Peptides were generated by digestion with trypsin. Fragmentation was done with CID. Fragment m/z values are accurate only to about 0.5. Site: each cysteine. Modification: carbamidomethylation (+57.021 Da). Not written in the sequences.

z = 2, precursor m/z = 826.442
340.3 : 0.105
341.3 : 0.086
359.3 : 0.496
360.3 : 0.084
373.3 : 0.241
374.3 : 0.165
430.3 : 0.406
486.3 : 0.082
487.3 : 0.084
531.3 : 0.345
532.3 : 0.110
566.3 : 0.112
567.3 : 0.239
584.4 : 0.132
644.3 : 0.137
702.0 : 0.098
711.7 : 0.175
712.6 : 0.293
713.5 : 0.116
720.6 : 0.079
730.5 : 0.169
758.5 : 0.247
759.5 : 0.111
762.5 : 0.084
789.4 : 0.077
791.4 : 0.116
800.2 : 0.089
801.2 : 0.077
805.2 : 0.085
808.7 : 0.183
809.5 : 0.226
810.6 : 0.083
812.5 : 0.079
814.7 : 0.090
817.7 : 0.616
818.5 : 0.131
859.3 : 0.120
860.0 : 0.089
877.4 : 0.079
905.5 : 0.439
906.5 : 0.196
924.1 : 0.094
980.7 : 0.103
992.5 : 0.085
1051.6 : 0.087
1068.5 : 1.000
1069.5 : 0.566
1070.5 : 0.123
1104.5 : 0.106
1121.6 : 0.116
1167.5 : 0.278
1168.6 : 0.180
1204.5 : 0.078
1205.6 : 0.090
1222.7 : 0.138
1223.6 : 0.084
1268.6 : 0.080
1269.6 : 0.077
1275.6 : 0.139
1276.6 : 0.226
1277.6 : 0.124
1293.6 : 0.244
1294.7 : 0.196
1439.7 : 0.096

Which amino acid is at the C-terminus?
R = arginine.

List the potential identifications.
1. IVGNTVYFNITAPSR (confident, 99%)

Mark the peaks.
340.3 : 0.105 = ?
341.3 : 0.086 = ?
359.3 : 0.496 = y(3)
360.3 : 0.084 = y(3) 13C
373.3 : 0.241 = ?
374.3 : 0.165 = ?
430.3 : 0.406 = y(4)
486.3 : 0.082 = ?
487.3 : 0.084 = ?
531.3 : 0.345 = y(5)
532.3 : 0.110 = y(5) 13C
566.3 : 0.112 = b(6)-H2O
567.3 : 0.239 = b(6)-NH3
584.4 : 0.132 = b(6)
644.3 : 0.137 = y(6)
702.0 : 0.098 = ?
711.7 : 0.175 = ?
712.6 : 0.293 = ?
713.5 : 0.116 = ?
720.6 : 0.079 = y(13)^2+
730.5 : 0.169 = b(7)-NH3
758.5 : 0.247 = y(7)
759.5 : 0.111 = y(7) 13C
762.5 : 0.084 = ?
789.4 : 0.077 = ?
791.4 : 0.116 = ?
800.2 : 0.089 = ?
801.2 : 0.077 = ?
805.2 : 0.085 = ?
808.7 : 0.183 = ?
809.5 : 0.226 = ?
810.6 : 0.083 = ?
812.5 : 0.079 = ?
814.7 : 0.090 = ?
817.7 : 0.616 = precursor-H2O^2+
818.5 : 0.131 = ?
859.3 : 0.120 = ?
860.0 : 0.089 = ?
877.4 : 0.079 = b(8)-NH3
905.5 : 0.439 = y(8)
906.5 : 0.196 = y(8) 13C
924.1 : 0.094 = ?
980.7 : 0.103 = ?
992.5 : 0.085 = ?
1051.6 : 0.087 = ?
1068.5 : 1.000 = y(9)
1069.5 : 0.566 = y(9) 13C
1070.5 : 0.123 = ?
1104.5 : 0.106 = b(10)-NH3
1121.6 : 0.116 = b(10)
1167.5 : 0.278 = y(10)
1168.6 : 0.180 = y(10) 13C
1204.5 : 0.078 = b(11)-H2O
1205.6 : 0.090 = b(11)-NH3
1222.7 : 0.138 = b(11)
1223.6 : 0.084 = b(11) 13C
1268.6 : 0.080 = y(11)
1269.6 : 0.077 = y(11) 13C
1275.6 : 0.139 = b(12)-H2O
1276.6 : 0.226 = b(12)-NH3
1277.6 : 0.124 = b(12)-NH3 13C
1293.6 : 0.244 = b(12)
1294.7 : 0.196 = b(12) 13C
1439.7 : 0.096 = y(13)

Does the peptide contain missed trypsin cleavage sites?
There are none.

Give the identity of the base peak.
The annotation at m/z 1068.5 is y(9), which stands for the last 9 residues (YFNITAPSR), charge 1+.